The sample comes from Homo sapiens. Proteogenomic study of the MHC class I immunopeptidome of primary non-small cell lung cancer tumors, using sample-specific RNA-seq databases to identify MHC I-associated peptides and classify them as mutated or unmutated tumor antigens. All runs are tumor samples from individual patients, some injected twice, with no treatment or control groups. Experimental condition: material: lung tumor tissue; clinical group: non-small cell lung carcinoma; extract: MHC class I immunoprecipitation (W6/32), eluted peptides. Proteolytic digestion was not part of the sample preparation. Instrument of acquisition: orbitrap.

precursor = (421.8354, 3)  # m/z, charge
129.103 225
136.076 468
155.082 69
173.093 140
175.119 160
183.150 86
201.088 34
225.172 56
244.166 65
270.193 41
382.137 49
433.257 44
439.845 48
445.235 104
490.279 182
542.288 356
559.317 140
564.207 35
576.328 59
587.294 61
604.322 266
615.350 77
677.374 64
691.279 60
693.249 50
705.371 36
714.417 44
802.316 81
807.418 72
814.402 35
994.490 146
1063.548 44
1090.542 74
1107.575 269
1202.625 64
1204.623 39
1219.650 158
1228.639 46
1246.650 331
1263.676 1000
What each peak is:
- 201.09: b2 +AE
- 173.09: a2
- 136.08: imm(Y)
Best match: AEAEHDEHYY
Confidence: uncertain, 60%
Other candidates: none of these (uncertain, 40%)
Further peaks fit a co-eluting peptide: RLYGNTPMRR [z=3] - y1 175.12, b2 270.19, b3 433.26, b4 490.28, y4 559.32, b5 604.32, b6 705.37, y8 994.49, y9 1107.58